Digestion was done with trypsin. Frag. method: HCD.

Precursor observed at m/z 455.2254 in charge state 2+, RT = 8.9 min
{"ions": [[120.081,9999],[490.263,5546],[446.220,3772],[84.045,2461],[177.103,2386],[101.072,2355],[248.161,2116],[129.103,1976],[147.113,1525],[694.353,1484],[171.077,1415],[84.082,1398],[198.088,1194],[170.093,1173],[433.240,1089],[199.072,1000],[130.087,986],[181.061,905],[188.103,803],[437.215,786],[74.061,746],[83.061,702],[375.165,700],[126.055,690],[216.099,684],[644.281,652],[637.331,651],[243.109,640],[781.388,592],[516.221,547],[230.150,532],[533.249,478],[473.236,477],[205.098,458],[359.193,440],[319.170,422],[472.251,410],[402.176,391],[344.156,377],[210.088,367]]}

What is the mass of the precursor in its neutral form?
A neutral mass of 908.436 Da follows from (m/z − 1.00728) × 2.

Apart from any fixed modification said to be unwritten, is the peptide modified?
No modification to report.

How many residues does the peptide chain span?
Residues: 9.

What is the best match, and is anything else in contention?
QSGFGGQTK (99%)

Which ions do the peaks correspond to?
74.061 imm T | 84.045 imm Q-NH3 | 84.082 imm K-NH3 | 101.072 a1 | 120.081 imm F | 129.103 y1-H2O | 130.087 y1-NH3 | 147.113 y1 | 177.103 int. GF-CO | 188.103 a2 | 198.088 b2-H2O | 199.072 b2-NH3 | 205.098 int. GF | 216.099 b2 | 230.150 y2-H2O | 243.109 int. GGQ | 248.161 y2 | 319.170 y6^2 | 344.156 int. GGQT | 359.193 y3-NH3 | 402.176 b4-H2O | 433.240 y4 | 446.220 precursor-H2O^2 | 472.251 y5-H2O | 473.236 y5-NH3 | 490.263 y5 | 516.221 b6-H2O | 637.331 y6 | 644.281 b7-H2O | 694.353 y7 | 781.388 y8

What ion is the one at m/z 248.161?
The ion at m/z 248.161 is y2, corresponding to the last 2 residues (TK), charge 1+.

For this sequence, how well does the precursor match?
Expected m/z 455.2249; deviation +1.2 ppm.